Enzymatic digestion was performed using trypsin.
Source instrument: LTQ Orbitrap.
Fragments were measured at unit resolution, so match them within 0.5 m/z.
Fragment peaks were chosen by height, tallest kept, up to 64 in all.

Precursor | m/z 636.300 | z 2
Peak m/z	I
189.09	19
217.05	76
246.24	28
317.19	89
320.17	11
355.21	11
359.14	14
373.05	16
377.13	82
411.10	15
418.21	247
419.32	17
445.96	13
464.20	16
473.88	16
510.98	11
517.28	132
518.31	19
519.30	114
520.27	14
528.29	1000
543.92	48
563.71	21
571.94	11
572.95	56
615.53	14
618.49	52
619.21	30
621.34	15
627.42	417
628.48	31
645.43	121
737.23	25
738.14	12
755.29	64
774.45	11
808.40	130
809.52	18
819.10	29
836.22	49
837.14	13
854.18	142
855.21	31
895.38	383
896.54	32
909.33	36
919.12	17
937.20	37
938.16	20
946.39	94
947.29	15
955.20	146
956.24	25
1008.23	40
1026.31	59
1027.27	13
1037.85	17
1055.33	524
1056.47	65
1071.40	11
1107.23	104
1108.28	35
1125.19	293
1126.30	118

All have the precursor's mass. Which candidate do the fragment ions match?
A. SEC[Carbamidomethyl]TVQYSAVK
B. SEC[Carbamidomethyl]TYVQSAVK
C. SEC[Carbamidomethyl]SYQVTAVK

SEC[Carbamidomethyl]SYQVTAVK, candidate C.

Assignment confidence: very strong
Interpreted peaks: 217.05 -> b2+ | 246.24 -> y2+ | 317.19 -> y3+ | 377.13 -> b3+ | 418.21 -> y4+ | 419.32 -> y4+ isotope | 517.28 -> y5+ | 518.31 -> y5+ isotope | 519.30 -> y9-H2O++ | 528.29 -> y9++ | 627.42 -> parent-H2O++ | 645.43 -> y6+ | 737.23 -> b6-H2O+ | 755.29 -> b6+ | 808.40 -> y7+ | 809.52 -> y7+ isotope | 836.22 -> b7-H2O+ | 837.14 -> b7-H2O+ isotope | 854.18 -> b7+ | 855.21 -> b7+ isotope | 895.38 -> y8+ | 896.54 -> y8+ isotope | 937.20 -> b8-H2O+ | 955.20 -> b8+ | 956.24 -> b8+ isotope | 1008.23 -> b9-H2O+ | 1026.31 -> b9+ | 1027.27 -> b9+ isotope | 1055.33 -> y9+ | 1056.47 -> y9+ isotope | 1107.23 -> b10-H2O+ | 1125.19 -> b10+ | 1126.30 -> b10+ isotope